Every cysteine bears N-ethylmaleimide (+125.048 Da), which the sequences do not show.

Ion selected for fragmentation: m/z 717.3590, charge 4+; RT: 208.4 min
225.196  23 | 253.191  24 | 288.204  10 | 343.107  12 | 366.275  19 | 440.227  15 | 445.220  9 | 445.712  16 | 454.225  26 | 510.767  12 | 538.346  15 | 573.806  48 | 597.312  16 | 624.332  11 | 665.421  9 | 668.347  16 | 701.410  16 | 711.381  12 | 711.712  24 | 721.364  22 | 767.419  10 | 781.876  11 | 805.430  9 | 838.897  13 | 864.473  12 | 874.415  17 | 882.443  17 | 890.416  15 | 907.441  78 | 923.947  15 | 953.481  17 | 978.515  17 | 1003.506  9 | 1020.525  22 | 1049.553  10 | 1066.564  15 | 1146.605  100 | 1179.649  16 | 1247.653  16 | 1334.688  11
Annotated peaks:
  288.204 y_2
  538.346 y_4
  701.410 y_5
  864.473 y_6
  978.515 y_7
  1049.553 y_8
  1146.605 y_9
  573.806 y_9(2+)
  1247.653 y_10
  624.332 y_10(2+)
  1334.688 y_11
  781.876 y_12(2+)
  838.897 y_13(2+)
  874.415 y_14(2+)
  923.947 y_15(2+)
  721.364 b_6
  907.441 b_7
  454.225 b_7(2+)
  1020.525 b_8
  510.767 b_8(2+)
  890.416 b_7-NH3
  445.220 b_7-H2O(2+)
  445.712 b_7-NH3(2+)
  1003.506 b_8-NH3
  343.107 internal NC
Match: QLHDINWIVANCSTPANYYHILR (almost certain)
Mods: only the fixed ones | Monoisotopic mass: 2865.4021 Da | Precursor error: +1.7 ppm | Explained intensity: 69% | Bonds covered: 15 of 22 | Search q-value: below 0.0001 | From protein: 2-oxoglutarate dehydrogenase, mitochondrial (Ogdh1, A8JNU6) | Position in protein: 813-835 | Protein's organism: Drosophila melanogaster | Order taken from the database: Q1-N6, H20-I21, L22-R23

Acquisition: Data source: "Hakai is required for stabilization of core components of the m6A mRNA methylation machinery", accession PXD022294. The material is from Drosophila melanogaster. Sample conditions: strain: S2R+; material: cells; genotype: control knockdown (lacZ dsRNA). Cleaved with trypsin. Fragmentation was carried out by HCD, with Q Exactive Plus as the instrument.